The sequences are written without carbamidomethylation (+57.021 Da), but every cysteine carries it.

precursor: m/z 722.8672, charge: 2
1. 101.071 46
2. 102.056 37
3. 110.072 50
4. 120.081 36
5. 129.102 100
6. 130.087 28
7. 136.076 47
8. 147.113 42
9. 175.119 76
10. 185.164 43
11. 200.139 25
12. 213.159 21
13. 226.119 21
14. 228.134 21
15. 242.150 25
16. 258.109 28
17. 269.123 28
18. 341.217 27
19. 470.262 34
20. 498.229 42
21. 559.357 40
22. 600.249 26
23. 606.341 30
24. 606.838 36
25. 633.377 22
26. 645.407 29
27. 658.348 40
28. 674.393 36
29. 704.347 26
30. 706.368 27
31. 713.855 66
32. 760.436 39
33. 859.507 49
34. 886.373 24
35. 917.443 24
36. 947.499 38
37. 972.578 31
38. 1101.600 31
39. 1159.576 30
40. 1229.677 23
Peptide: ERPDCLDTVLAR
Certainty: near certain, 99%
Modifications: only the fixed ones
Molecular formula: C59H101N19O21S
Matched intensity: 29%
Bond coverage: 5 of 11
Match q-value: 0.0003
Assigned peaks:
| m/z | ion |
|---|---|
| 102.056 | a1 |
| 175.119 | y1 |
| 269.123 | b2-NH3 |
| 498.229 | b4 |
| 559.357 | y5 |
| 658.348 | y11++ |
| 713.855 | p-H2O++ |
| 886.373 | b7 |
| 947.499 | y8 |
| 1159.576 | y10 |

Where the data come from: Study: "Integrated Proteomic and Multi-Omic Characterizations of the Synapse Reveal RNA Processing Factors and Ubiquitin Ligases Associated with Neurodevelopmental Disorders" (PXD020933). The study's record names Homo sapiens and Mus musculus. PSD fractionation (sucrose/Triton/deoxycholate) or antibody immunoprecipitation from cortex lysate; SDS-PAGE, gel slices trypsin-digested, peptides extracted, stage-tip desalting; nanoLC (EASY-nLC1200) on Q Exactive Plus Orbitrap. Conditions of this sample: strain: hiPSC-derived induced neurons; material: induced neurons; time: 3 weeks; extract: postsynaptic density fraction. Protein digestion was performed with trypsin. Ions fragmented via HCD.